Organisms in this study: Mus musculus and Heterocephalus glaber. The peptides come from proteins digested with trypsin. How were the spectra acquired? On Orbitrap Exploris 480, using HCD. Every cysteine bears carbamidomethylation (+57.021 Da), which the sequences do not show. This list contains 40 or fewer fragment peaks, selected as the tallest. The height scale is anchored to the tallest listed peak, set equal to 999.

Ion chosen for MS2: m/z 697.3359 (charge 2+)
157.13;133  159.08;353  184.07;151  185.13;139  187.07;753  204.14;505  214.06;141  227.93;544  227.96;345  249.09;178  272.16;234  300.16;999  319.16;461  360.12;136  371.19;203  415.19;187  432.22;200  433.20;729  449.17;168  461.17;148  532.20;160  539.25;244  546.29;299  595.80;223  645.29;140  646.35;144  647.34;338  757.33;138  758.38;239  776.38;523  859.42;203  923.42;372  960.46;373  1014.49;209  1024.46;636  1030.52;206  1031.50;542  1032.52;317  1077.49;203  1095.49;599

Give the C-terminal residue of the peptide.
K (lysine).

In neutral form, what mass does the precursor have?
The expression (m/z − 1.00728) × 2 evaluates to 1392.657 Da.

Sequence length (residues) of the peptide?
Residues: 13.

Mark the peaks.
y2 204.14; y4 432.22; y6 646.35; b2 187.07; b3 300.16; b4 371.19; y4-NH3 415.19; y7-NH3 758.38; y10-CH4SO 1030.52; y10-NH3 1077.49; y10-NH3(2+) 539.25; y11-NH3(2+) 595.80; a2 159.08; a3 272.16; int ATM(ox)E 449.17

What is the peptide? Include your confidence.
DAIATM(ox)ETINNGK (firm)

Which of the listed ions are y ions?
y2, y4 and y6.

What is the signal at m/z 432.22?
Peak at m/z 432.22, assigned y4: the last 4 residues (NNGK), charge 1+.

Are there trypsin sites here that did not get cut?
Missed cleavages: none.